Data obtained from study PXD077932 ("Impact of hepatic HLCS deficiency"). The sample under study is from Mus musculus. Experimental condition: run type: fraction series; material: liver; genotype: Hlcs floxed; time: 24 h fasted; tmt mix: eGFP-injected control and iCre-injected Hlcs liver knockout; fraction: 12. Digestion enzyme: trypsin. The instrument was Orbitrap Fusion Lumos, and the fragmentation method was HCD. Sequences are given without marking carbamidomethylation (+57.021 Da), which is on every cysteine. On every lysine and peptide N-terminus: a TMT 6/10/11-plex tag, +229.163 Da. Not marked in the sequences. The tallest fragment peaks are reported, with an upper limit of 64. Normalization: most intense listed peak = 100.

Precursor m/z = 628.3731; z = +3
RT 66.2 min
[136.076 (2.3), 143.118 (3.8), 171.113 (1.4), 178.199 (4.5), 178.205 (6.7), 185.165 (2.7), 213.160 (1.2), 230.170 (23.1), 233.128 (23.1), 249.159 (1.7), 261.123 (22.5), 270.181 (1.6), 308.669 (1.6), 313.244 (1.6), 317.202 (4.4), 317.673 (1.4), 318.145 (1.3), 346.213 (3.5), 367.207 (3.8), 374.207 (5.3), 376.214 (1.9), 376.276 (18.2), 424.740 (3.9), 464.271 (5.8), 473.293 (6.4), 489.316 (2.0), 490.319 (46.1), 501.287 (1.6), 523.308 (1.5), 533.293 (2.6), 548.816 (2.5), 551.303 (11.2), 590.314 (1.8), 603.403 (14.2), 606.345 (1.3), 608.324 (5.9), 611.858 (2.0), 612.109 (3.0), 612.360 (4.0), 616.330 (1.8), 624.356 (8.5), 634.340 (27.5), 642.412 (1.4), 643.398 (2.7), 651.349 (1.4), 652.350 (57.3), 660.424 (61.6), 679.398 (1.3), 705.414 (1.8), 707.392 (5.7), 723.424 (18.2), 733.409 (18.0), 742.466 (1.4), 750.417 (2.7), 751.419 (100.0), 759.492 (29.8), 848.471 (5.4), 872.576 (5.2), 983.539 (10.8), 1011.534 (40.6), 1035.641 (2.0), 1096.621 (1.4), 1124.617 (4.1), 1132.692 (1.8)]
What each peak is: y1 (376.276); y2 (490.319); y3 (603.403); y4 (660.424); y5 (759.492); y6 (872.576); y7 (1035.641); y8 (1132.692); b1 (317.202); b2 (464.271); b3 (551.303); b4 (652.350); b5 (751.419); b6 (848.471); b7 (1011.534); b8 (1124.617); y2-17 (473.293); y4-18 (642.412); y4-17 (643.398); y5-17 (742.466); b3-18 (533.293); b4-18 (634.340); b5-18 (733.409); a3 (523.308); a4 (624.356); a5 (723.424); a7 (983.539); a8 (1096.621); internal GI-28 (143.118); internal GI (171.113); internal IV-28 (185.165); internal IV (213.160); internal PY-28 (233.128); internal PY (261.123); internal IVG (270.181); internal PYI (374.207); imm(Y) (136.076); whole tag (230.170)
Ranked matches: {"SFSTVPYIVGINK": 0.99}
Mods: only the fixed ones
Chemical formula: C83[13C]8H145N17[15N]2O23
Theoretical neutral mass: 1882.0970 Da
Share of listed intensity explained: 89%
Backbone bonds with an ion: 12 of 12
Source protein: Carboxylesterase 1D (Ces1d, Q8VCT4)
Measured neutral mass: 1882.097 Da